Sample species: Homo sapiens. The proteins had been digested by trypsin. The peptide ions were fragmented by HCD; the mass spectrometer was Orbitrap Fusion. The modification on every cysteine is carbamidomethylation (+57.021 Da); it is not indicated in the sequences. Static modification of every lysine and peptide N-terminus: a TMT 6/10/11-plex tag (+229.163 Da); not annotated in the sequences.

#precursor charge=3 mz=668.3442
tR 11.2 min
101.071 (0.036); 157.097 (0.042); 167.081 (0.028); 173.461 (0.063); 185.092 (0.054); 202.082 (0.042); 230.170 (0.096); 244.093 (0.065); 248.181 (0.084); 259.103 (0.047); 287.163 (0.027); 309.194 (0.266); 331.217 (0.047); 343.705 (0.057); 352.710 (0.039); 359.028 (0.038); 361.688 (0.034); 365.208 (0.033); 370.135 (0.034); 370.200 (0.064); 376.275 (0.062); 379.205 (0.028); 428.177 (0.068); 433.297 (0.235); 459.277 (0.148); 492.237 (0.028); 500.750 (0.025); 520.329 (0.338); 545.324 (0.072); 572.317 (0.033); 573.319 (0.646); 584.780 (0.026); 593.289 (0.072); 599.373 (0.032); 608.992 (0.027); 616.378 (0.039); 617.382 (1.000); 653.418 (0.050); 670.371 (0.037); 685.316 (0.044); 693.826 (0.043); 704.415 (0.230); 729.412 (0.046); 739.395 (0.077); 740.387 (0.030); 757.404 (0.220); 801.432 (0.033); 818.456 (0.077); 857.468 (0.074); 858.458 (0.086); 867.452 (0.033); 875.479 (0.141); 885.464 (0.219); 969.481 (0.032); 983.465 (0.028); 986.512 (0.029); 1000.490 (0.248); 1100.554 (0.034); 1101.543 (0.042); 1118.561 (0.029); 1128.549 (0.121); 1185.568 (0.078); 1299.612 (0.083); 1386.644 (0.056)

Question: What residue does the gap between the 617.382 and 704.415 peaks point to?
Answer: Here the gap is 87.033, a match for serine (S) with its residue mass of 87.032.

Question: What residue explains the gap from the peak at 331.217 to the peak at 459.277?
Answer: The gap equals 128.060 and corresponds to glutamine (Q), which has a residue mass of 128.059.

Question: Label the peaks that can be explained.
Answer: Q immonium (101.071), PS-CO internal (157.097), PS-H2O internal (167.081), PS internal (185.092), NS internal (202.082), cleaved tag (230.170), QD internal (244.093), GNS internal (259.103), y4++ (309.194), b1 (331.217), y5-H2O++ (343.705), y5++ (352.710), y1 (376.275), PSQD internal (428.177), y2 (433.297), b2 (459.277), y3 (520.329), a3 (545.324), b3 (573.319), y4-H2O (599.373), y4 (617.382), b4 (670.371), y5 (704.415), a5 (729.412), b5-H2O (739.395), b5 (757.404), y6-NH3 (801.432), y6 (818.456), y7-H2O (857.468), y7-NH3 (858.458), b6-H2O (867.452), y7 (875.479), b6 (885.464), b7-NH3 (983.465), y8-NH3 (986.512), b7 (1000.490), y9-H2O (1100.554), y9-NH3 (1101.543), y9 (1118.561), b8 (1128.549), b9 (1185.568), b10 (1299.612), b11 (1386.644)

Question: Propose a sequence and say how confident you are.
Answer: TQNPSQDQGNSPSGK (prob. 99%)